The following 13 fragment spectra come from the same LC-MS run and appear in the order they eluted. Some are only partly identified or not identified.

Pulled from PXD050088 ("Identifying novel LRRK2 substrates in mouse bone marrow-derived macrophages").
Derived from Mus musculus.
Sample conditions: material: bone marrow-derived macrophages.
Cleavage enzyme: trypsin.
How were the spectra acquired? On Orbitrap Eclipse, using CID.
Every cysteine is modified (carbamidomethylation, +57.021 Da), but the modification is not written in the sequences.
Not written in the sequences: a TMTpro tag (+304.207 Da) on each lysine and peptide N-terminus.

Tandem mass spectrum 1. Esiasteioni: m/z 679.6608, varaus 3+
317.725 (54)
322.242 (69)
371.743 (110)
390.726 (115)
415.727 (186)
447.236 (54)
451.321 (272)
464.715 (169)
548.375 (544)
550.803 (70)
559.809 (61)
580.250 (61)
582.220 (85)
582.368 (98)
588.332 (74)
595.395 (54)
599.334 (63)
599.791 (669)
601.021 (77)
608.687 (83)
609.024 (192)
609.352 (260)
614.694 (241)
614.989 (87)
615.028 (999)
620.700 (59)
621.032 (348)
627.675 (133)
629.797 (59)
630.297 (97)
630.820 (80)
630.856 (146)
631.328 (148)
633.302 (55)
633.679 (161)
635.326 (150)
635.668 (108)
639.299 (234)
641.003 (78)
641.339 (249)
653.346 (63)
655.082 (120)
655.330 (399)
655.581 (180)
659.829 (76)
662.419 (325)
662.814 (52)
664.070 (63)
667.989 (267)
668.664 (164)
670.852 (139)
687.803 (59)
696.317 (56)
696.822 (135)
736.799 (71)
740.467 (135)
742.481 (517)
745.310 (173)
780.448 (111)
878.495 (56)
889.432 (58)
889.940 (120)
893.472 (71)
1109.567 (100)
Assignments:
b5-H3PO4 2+: 415.727
y1: 451.321
b5 2+: 464.715
y2: 548.375
b7 2+: 580.250
b9-H3PO4 2+: 639.299
y3: 662.419
b10-H3PO4 2+: 696.317
b10-NH3 2+: 736.799
b10 2+: 745.310
y5: 878.495
y7: 1109.567
Assignment: RNS[Phospho]ADCATDNPK, moderate, 70%

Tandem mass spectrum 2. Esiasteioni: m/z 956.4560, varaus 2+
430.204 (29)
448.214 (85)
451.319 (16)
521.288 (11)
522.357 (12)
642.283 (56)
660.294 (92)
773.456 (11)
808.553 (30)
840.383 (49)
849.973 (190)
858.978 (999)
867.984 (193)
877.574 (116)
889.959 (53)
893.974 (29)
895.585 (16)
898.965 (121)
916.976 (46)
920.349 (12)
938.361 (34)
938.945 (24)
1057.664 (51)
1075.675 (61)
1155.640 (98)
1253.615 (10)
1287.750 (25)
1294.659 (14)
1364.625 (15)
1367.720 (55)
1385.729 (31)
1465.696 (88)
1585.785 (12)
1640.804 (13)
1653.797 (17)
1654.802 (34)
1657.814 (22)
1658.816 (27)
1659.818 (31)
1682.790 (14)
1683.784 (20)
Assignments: nothing assigned
Assignment: no peptide assigned

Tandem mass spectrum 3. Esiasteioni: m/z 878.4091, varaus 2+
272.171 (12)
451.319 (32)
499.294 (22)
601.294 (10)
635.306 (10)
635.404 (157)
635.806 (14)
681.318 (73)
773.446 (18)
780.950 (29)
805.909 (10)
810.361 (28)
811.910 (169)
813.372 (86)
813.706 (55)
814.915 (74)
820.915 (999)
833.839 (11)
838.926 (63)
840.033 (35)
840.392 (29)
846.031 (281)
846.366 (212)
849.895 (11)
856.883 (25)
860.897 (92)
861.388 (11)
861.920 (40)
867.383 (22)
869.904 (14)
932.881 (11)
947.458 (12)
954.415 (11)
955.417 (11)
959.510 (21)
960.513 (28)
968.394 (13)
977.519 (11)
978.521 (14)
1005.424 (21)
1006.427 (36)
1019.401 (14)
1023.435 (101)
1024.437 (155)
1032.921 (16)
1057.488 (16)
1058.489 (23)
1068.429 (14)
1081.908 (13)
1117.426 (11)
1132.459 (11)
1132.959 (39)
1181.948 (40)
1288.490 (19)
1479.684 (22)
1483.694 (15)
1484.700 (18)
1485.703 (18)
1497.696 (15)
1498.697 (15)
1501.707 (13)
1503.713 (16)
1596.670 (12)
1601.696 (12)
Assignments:
y1: 451.319
y3: 635.404
b3: 681.318
b4: 810.361
b5: 867.383
b6: 954.415
b6 13C: 955.417
y7-H3PO4: 977.519
b7-H3PO4: 1023.435
y7-H2O: 1057.488
Assignment: TCDEGSS[Phospho]PSK, high, 85%

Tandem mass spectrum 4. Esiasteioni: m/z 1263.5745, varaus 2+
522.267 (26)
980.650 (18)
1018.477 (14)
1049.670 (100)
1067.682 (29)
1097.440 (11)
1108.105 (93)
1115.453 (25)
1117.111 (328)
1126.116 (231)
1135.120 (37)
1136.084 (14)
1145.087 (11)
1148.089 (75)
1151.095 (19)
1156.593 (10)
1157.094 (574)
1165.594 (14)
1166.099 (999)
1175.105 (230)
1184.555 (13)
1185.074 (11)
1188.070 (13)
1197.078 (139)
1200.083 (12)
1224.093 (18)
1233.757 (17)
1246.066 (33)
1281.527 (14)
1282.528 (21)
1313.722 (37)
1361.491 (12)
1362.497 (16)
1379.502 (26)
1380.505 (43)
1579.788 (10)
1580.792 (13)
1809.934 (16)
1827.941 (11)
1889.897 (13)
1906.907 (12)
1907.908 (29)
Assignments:
y4: 522.267
b3: 980.650
b4-H3PO4: 1049.670
y11-H2O: 1097.440
y11: 1115.453
y13-H3PO4: 1281.527
y13-H3PO4 13C: 1282.528
b6-H3PO4: 1313.722
y13-H2O: 1361.491
y13-H2O 13C: 1362.497
y13: 1379.502
y13 13C: 1380.505
b8: 1579.788
b8 13C: 1580.792
b13-H3PO4: 1906.907
Assignment: SRKS[Phospho]PS[Phospho]PAGGGSS[Phospho]PYSR, moderate, 70%; or SRKS[Phospho]PS[Phospho]PAGGGS[Phospho]SPYSR, very low, 10%

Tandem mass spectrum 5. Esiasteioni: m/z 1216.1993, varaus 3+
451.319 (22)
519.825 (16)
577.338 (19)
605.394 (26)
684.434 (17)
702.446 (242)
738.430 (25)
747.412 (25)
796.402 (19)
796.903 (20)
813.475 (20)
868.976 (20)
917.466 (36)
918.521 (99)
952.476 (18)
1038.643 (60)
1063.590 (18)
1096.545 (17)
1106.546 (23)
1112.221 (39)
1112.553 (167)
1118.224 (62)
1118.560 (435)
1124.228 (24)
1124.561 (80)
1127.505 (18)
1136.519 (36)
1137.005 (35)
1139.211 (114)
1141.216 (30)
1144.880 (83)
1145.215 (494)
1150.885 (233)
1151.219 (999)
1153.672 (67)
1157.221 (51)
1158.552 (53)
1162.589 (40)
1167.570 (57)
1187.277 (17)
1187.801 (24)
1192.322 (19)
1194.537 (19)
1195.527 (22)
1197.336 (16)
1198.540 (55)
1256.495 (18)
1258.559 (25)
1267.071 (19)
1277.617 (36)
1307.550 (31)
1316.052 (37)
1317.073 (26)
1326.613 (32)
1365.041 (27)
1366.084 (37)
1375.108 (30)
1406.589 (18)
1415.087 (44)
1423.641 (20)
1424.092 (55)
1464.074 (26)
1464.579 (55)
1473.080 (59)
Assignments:
y1: 451.319
b4 2+: 519.825
b5 2+: 577.338
y3: 605.394
y4-H2O: 684.434
y4: 702.446
b8-H3PO4 2+: 747.412
b8 2+: 796.402
b8 2+ 13C: 796.903
y5-H2O: 813.475
b10 2+: 917.466
y6: 918.521
b4: 1038.643
b5: 1153.672
y8: 1162.589
y9: 1277.617
b17-H3PO4 2+: 1316.052
b17 2+: 1365.041
b19-H3PO4 2+: 1424.092
b19-H2O 2+: 1464.074
b19-H2O 2+ 13C: 1464.579
b19 2+: 1473.080
Assignment: VSKDDRS[Phospho]DIES[Phospho]S[Phospho]SDDEDSEPPGK, very low, 35%; or VSKDDRS[Phospho]DIESS[Phospho]S[Phospho]DDEDSEPPGK, very low, 30%; or VSKDDRS[Phospho]DIES[Phospho]SS[Phospho]DDEDSEPPGK, very low, 30%

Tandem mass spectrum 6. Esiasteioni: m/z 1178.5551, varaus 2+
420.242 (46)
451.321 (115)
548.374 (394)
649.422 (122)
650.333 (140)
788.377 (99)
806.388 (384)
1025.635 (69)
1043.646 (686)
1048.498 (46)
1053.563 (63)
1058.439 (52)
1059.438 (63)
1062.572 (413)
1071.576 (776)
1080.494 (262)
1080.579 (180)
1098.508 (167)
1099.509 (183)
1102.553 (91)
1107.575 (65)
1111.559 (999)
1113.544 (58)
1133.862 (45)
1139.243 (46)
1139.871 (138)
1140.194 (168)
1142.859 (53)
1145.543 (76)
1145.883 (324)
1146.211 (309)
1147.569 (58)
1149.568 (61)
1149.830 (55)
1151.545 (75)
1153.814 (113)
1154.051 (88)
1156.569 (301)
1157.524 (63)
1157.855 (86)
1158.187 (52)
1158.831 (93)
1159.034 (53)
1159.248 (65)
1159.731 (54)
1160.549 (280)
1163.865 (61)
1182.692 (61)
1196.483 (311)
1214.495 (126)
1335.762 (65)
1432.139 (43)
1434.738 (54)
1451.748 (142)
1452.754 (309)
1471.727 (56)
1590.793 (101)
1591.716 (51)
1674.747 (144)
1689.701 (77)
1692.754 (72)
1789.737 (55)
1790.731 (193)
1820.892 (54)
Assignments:
b1: 420.242
y1: 451.321
y2: 548.374
y3: 649.422
b3: 650.333
b5-H3PO4: 806.388
y7-H2O: 1025.635
y7: 1043.646
b7: 1058.439
b7 13C: 1059.438
b9-H3PO4: 1214.495
y11: 1451.748
y11 13C: 1452.754
b14-H2O: 1789.737
b14-H2O 13C: 1790.731
Assignment: DTESS[Phospho]PGSS[Phospho]PPSLTPK selected as M+1, moderate, 80%; or DTESS[Phospho]PGS[Phospho]SPPSLTPK selected as M+1, very low, 10%; or DTES[Phospho]SPGSS[Phospho]PPSLTPK selected as M+1, very low, 5%

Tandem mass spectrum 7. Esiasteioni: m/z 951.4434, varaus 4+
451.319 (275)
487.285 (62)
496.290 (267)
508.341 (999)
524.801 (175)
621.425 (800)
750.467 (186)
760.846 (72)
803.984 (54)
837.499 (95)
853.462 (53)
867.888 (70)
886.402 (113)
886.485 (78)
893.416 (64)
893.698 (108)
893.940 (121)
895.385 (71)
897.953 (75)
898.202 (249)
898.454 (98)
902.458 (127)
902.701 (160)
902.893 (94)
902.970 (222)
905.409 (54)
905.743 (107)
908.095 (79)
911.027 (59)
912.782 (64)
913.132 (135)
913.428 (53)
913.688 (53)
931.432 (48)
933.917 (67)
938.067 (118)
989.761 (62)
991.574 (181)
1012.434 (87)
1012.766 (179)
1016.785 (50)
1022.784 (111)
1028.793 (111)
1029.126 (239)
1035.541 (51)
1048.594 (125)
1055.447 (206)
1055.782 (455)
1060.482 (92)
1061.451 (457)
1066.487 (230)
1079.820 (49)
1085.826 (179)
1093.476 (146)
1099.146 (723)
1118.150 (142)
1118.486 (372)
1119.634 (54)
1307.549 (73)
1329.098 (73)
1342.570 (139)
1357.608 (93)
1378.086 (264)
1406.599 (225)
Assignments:
y1: 451.319
y7-H2O 2+: 487.285
y7 2+: 496.290
y2: 508.341
y8 2+: 524.801
y3: 621.425
y4: 750.467
b11-H3PO4 2+: 760.846
y5: 837.499
b13-H3PO4 2+: 867.888
b22 3+: 895.385
b24 3+: 938.067
y7: 991.574
y19 2+: 1035.541
y8: 1048.594
b28 3+: 1061.451
b6: 1093.476
b29 3+: 1099.146
b30 3+: 1118.150
b30 3+ 13C: 1118.486
y9: 1119.634
b23-H3PO4 2+: 1329.098
b22 2+: 1342.570
b24-H3PO4 2+: 1357.608
b23 2+: 1378.086
b24 2+: 1406.599
Assignment: LGS[Phospho]RS[Phospho]QSAS[Phospho]SIDVSTHAPSEAAAGPGSELGK, very low, 10%; or LGSRSQS[Phospho]AS[Phospho]S[Phospho]IDVSTHAPSEAAAGPGSELGK, very low, 10%; or LGS[Phospho]RS[Phospho]QSASS[Phospho]IDVSTHAPSEAAAGPGSELGK, very low, 10%; or LGS[Phospho]RS[Phospho]QS[Phospho]ASSIDVSTHAPSEAAAGPGSELGK, very low, 10%

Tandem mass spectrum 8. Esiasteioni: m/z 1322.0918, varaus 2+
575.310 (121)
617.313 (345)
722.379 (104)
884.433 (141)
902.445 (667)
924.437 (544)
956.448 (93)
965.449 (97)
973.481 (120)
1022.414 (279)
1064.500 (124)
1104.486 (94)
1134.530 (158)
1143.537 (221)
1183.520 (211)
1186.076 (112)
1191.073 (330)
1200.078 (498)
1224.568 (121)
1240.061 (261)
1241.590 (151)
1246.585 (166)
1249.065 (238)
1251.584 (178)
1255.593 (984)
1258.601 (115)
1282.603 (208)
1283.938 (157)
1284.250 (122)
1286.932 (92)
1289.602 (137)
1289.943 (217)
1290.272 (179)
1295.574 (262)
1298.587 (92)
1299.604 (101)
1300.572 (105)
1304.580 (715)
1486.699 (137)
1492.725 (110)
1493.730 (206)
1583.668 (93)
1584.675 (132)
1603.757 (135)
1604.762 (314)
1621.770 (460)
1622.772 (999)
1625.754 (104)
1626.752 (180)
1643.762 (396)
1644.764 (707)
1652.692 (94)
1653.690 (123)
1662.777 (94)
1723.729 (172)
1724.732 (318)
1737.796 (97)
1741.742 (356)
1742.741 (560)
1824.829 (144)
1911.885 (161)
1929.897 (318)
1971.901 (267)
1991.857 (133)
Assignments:
b3-H3PO4: 575.310
y6: 617.313
b4-H3PO4: 722.379
y9-H2O: 884.433
y9: 902.445
b6-H3PO4: 924.437
y10: 973.481
b6: 1022.414
b19-NH3 2+: 1183.520
b20-NH3 2+: 1240.061
y14: 1492.725
b10: 1583.668
b10 13C: 1584.675
y15-H2O: 1603.757
y15: 1621.770
b12-H3PO4: 1643.762
b12-H3PO4 13C: 1644.764
b11-H2O: 1652.692
b11-H2O 13C: 1653.690
b12-H2O: 1723.729
b12-H2O 13C: 1724.732
b12: 1741.742
b12 13C: 1742.741
Assignment: SNS[Phospho]FSDEREFSAPSTPTGTLE, low, 50%; or S[Phospho]NSFSDEREFSAPSTPTGTLE, very low, 35%; or SNSFS[Phospho]DEREFSAPSTPTGTLE, very low, 5%

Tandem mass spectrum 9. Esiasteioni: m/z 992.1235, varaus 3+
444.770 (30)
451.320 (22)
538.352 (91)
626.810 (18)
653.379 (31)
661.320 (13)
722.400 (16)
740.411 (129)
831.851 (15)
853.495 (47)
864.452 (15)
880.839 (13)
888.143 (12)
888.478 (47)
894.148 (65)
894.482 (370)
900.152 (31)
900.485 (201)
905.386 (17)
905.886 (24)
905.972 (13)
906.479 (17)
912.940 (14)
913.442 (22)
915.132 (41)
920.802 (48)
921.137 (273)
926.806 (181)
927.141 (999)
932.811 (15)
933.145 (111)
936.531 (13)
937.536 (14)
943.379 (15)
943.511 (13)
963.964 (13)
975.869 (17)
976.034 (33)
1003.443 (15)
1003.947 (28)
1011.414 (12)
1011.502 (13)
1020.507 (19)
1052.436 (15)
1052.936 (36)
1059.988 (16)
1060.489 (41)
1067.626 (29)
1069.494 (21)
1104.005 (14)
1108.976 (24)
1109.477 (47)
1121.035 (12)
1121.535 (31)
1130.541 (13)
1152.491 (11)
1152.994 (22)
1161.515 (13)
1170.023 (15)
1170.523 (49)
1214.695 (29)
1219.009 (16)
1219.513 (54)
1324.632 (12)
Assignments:
b5 2+: 444.770
y1: 451.320
y2: 538.352
b8-H3PO4 2+: 626.810
y3: 653.379
y4-H2O: 722.400
y4: 740.411
b11-H3PO4 2+: 831.851
y5: 853.495
b11 2+: 880.839
b12-H3PO4 2+: 905.386
b12-H3PO4 2+ 13C: 905.886
y6-H2O: 936.531
y6-H2O 13C: 937.536
b14-H2O 2+: 1052.436
b14-NH3 2+: 1052.936
y7: 1067.626
b15-H2O 2+: 1108.976
b15-NH3 2+: 1109.477
b16-H2O 2+: 1152.491
b16-NH3 2+: 1152.994
b17-H3PO4 2+: 1170.023
y8: 1214.695
b17 2+: 1219.009
Assignment: VGRRDS[Phospho]QS[Phospho]S[Phospho]NEFLTISDSK, high, 95%

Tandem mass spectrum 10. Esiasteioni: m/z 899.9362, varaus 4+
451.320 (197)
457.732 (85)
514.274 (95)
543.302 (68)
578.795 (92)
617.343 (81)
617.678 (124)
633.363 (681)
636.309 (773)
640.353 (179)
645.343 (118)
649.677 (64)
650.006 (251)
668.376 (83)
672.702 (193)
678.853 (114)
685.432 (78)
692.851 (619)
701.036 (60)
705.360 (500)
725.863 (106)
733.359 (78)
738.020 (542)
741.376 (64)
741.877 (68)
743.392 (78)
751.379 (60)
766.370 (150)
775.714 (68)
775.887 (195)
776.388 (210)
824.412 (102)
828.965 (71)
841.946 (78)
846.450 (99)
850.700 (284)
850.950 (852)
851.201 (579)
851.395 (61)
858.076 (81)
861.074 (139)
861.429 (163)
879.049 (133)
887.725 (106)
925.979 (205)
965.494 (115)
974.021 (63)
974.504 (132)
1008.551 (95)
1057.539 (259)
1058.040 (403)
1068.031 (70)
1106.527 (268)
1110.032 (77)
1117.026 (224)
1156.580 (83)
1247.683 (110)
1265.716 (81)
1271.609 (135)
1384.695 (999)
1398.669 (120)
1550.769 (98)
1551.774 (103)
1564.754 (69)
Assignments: nothing assigned
Assignment: unassigned

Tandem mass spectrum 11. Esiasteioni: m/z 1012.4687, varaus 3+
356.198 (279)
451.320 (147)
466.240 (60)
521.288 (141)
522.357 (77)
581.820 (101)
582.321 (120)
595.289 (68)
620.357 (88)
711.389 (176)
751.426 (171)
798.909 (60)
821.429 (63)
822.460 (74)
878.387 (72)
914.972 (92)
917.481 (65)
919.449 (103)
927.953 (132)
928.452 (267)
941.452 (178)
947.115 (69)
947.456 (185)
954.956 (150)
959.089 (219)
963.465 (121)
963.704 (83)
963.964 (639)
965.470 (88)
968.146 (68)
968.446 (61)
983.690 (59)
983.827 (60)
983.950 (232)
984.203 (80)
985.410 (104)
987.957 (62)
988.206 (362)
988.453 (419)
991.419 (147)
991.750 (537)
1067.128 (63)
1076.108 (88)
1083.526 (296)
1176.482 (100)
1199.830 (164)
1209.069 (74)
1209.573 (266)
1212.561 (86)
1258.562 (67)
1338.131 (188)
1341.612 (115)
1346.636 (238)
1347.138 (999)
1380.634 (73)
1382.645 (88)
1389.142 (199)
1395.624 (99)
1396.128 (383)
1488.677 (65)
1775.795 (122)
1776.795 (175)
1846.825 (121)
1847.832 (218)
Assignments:
y6 2+: 356.198
PPRD internal: 466.240
b2: 521.288
y11-H3PO4 2+: 581.820
y11-H3PO4 2+ 13C: 582.321
y10 2+: 595.289
b3: 620.357
y6: 711.389
y15-H3PO4 2+: 798.909
b5: 821.429
y7: 878.387
y17-H3PO4 2+: 927.953
y17-H3PO4 2+ 13C: 928.452
b7: 1083.526
y22-H3PO4 2+: 1209.069
b8: 1212.561
b9: 1341.612
b22-H3PO4 2+: 1346.636
b22 2+: 1395.624
b10: 1488.677
b13: 1775.795
b13 13C: 1776.795
b14: 1846.825
b14 13C: 1847.832
Assignment: TDVSNFDEEFTGEAPTLS[Phospho]PPRDAR, very high, 98%

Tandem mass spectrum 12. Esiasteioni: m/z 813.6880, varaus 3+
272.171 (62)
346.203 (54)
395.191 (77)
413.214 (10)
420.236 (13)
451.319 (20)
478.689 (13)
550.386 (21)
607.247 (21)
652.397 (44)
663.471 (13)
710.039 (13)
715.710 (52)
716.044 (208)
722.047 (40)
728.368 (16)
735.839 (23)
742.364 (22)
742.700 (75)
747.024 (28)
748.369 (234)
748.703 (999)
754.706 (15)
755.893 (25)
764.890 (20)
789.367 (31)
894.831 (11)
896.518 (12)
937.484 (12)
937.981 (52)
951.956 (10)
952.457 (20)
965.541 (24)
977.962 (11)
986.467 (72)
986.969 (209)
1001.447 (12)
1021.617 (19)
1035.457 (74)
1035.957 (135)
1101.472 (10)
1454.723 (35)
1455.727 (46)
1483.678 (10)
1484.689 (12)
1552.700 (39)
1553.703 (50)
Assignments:
y2: 272.171
y6-H3PO4 2+: 346.203
y6 2+: 395.191
y7 2+: 478.689
y9 2+: 607.247
b3: 652.397
y6: 789.367
b5: 896.518
b13-H3PO4 2+: 951.956
b13-H3PO4 2+ 13C: 952.457
b6-H3PO4: 965.541
b14-H3PO4 2+: 1035.457
b14-H3PO4 2+ 13C: 1035.957
b9: 1483.678
b9 13C: 1484.689
b10-H3PO4: 1552.700
b10-H3PO4 13C: 1553.703
Assignment: TVFPFS[Phospho]YQES[Phospho]PPRS[Phospho]PR, moderate, 70%; or TVFPFSY[Phospho]QES[Phospho]PPRS[Phospho]PR, very low, 30%

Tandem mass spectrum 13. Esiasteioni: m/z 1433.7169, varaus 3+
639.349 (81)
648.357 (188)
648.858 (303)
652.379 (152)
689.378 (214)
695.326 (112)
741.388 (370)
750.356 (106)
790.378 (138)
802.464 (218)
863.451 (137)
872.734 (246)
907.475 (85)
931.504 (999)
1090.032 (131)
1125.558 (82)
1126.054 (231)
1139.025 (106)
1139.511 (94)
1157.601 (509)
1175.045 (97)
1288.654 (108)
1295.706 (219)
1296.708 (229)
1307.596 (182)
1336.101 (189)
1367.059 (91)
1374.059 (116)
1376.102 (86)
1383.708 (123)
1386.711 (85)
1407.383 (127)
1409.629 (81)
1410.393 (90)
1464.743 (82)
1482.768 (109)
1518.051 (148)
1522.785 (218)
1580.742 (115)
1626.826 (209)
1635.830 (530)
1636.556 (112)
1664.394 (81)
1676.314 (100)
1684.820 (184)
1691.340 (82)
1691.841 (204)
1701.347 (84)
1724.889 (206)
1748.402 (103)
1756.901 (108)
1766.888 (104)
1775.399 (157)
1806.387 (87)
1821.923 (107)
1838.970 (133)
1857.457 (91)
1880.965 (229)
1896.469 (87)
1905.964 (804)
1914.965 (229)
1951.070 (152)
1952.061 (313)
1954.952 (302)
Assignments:
y12-H3PO4 2+: 648.357
y12-H3PO4 2+ 13C: 648.858
y6-H3PO4: 652.379
b4: 689.378
PEPELE internal: 695.326
y14-H3PO4 2+: 741.388
y6: 750.356
y14 2+: 790.378
b5: 802.464
b6: 931.504
y21-H3PO4 2+: 1090.032
y22-H3PO4 2+: 1125.558
y22-H3PO4 2+ 13C: 1126.054
y21 2+: 1139.025
b8: 1157.601
y12-H3PO4: 1295.706
y12-H3PO4 13C: 1296.708
b10: 1383.708
b13: 1724.889
b15: 1951.070
b15 13C: 1952.061
b34-NH3 2+: 1954.952
Assignment: SPAELEPEPELEVLLAPVEEAGDADEGTVTRPLS[Phospho]PTR selected as M+1, moderate, 80%; or SPAELEPEPELEVLLAPVEEAGDADEGTVTRPLSPT[Phospho]R selected as M+1, very low, 10%